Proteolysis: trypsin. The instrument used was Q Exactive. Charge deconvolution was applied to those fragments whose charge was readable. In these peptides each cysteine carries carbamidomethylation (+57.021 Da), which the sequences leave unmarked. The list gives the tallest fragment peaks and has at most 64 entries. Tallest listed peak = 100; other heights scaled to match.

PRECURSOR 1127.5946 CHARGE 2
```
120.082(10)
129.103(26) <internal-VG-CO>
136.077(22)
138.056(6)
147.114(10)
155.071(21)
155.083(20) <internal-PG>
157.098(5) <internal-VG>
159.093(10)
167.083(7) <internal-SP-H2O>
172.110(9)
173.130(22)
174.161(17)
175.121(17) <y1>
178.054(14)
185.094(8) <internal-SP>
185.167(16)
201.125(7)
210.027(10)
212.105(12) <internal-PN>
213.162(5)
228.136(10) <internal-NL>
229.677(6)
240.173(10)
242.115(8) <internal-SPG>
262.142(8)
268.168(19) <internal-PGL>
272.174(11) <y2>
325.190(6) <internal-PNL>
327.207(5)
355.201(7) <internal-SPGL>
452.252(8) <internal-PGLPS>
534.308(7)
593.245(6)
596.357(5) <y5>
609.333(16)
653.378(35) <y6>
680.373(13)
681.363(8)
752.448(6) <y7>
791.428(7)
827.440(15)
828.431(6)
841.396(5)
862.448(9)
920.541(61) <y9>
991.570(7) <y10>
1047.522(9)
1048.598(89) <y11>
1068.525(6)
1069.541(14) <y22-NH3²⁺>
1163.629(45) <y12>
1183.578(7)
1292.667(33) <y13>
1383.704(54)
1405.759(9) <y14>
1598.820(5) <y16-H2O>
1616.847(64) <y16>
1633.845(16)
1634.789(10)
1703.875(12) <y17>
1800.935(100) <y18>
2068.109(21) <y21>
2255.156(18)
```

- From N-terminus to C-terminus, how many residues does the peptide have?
  The peptide is 23 residues long.

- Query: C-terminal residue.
  Arginine, written R.

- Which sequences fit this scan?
  VSPGLPSPNLEN(+0.98)GAPAVGPVQPR
Probability correct: 99%
Competing matches: none

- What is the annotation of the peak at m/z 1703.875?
  It is y17 at m/z 1703.875: the last 17 residues (SPNLENGAPAVGPVQPR), charge 1+.